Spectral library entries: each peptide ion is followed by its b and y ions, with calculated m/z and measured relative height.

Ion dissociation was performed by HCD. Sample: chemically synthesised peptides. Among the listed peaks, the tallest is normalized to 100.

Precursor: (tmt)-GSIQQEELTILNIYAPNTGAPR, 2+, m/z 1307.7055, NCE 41
mz=175.12; int=12; ann=y1
mz=272.17; int=18; ann=y2
mz=287.19; int=29; ann=b1
mz=343.21; int=5; ann=y3
mz=374.22; int=100; ann=b2
mz=400.23; int=15; ann=y4
mz=487.31; int=56; ann=b3
mz=501.28; int=14; ann=y5
mz=615.37; int=63; ann=b4
mz=712.37; int=36; ann=y7
mz=743.42; int=33; ann=b5
mz=783.41; int=20; ann=y8
mz=872.47; int=33; ann=b6
mz=946.47; int=15; ann=y9
mz=1001.51; int=41; ann=b7
mz=1059.56; int=9; ann=y10
mz=1114.59; int=17; ann=b8
mz=1173.60; int=12; ann=y11
mz=1215.64; int=13; ann=b9
mz=1286.69; int=12; ann=y12
mz=1328.73; int=4; ann=b10
mz=1399.77; int=6; ann=y13
mz=1500.82; int=5; ann=y14
mz=1613.90; int=3; ann=y15
mz=1742.94; int=3; ann=y16

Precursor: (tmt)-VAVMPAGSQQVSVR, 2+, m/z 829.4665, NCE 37
mz=175.12; int=68; ann=y1
mz=274.19; int=3; ann=y2
mz=329.24; int=66; ann=b1
mz=361.22; int=6; ann=y3
mz=400.28; int=100; ann=b2
mz=460.29; int=9; ann=y4
mz=499.34; int=85; ann=b3
mz=514.78; int=2; ann=y10++
mz=588.35; int=5; ann=y5
mz=630.38; int=60; ann=b4
mz=716.40; int=3; ann=y6
mz=798.47; int=9; ann=b6
mz=803.44; int=4; ann=y7
mz=855.50; int=8; ann=b7
mz=860.46; int=10; ann=y8
mz=931.50; int=11; ann=y9
mz=942.53; int=8; ann=b8
mz=1028.55; int=86; ann=y10
mz=1070.59; int=8; ann=b9
mz=1159.59; int=42; ann=y11
mz=1198.65; int=5; ann=b10
mz=1258.66; int=23; ann=y12
mz=1329.69; int=49; ann=y13

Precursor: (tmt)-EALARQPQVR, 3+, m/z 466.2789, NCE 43
mz=175.12; int=100; ann=y1
mz=250.15; int=9; ann=y4++
mz=274.19; int=14; ann=y2
mz=359.21; int=41; ann=b1
mz=385.74; int=52; ann=b5++
mz=392.23; int=3; ann=y6++
mz=402.25; int=25; ann=y3
mz=427.75; int=5; ann=y7++
mz=430.25; int=88; ann=b2
mz=449.77; int=39; ann=b6++
mz=484.29; int=4; ann=y8++
mz=498.30; int=6; ann=b7++
mz=499.30; int=70; ann=y4
mz=519.81; int=22; ann=y9++
mz=543.33; int=52; ann=b3
mz=562.32; int=23; ann=b8++
mz=611.86; int=5; ann=b9++
mz=614.37; int=20; ann=b4
mz=627.36; int=15; ann=y5
mz=770.47; int=3; ann=b5